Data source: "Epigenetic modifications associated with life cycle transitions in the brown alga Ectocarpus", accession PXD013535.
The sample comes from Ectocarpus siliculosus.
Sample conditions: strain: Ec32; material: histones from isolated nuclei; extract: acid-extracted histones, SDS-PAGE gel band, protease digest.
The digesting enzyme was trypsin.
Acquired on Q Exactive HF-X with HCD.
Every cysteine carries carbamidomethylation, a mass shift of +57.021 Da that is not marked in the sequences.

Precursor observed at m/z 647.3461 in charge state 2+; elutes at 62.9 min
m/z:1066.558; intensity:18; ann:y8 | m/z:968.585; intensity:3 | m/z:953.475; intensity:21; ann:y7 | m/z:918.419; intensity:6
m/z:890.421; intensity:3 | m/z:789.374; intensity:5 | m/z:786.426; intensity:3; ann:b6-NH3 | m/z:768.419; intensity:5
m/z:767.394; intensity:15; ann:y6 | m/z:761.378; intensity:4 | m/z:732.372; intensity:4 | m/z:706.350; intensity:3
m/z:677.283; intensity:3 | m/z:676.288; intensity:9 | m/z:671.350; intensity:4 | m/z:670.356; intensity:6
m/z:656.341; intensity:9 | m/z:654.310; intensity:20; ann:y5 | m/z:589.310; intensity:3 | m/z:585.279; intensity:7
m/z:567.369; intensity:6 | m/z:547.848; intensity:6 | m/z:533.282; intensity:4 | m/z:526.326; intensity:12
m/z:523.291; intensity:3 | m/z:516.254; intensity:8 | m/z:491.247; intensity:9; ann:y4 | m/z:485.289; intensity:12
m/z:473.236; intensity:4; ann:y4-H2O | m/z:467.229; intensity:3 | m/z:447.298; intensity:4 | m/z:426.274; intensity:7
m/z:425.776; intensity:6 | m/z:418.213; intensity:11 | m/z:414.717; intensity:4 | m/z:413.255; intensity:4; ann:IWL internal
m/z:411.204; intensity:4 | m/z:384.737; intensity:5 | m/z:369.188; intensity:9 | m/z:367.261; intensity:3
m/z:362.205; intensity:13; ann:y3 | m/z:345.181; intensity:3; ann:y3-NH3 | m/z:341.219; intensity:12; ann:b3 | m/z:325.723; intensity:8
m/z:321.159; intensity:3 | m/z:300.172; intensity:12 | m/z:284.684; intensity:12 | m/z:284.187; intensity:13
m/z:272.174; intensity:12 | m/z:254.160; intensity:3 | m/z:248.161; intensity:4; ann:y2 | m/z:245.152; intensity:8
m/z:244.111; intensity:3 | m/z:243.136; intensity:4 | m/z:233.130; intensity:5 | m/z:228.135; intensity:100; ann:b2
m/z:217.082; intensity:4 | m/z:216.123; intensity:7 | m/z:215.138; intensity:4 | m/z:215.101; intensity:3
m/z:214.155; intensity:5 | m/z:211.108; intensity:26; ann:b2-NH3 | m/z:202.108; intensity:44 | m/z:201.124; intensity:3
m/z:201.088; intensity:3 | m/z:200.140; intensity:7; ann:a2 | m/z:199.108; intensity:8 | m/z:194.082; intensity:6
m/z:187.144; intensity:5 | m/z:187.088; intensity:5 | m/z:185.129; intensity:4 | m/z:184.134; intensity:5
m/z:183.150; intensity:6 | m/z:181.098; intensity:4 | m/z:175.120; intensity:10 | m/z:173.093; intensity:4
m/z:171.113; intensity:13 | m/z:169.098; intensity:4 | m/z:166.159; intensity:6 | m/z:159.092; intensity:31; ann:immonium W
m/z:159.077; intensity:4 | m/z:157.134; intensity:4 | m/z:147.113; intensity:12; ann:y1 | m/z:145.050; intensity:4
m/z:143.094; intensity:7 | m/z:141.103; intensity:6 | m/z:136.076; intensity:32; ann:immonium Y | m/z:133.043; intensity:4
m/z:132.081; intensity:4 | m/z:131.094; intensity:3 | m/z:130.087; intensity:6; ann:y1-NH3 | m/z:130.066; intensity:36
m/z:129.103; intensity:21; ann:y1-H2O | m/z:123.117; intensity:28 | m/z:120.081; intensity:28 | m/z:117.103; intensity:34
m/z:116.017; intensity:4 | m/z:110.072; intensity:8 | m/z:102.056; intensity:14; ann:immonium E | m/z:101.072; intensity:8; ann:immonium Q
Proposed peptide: VQIWLYENTK (0.99)
Elemental formula: C61H92N14O17
Calculated monoisotopic mass: 1292.6765 Da
Precursor error: +0.9 ppm
Bonds covered: 8 of 9
Protein match: Small nuclear ribonucleoprotein E (SmE, D8LD43)
Position in protein: 36-45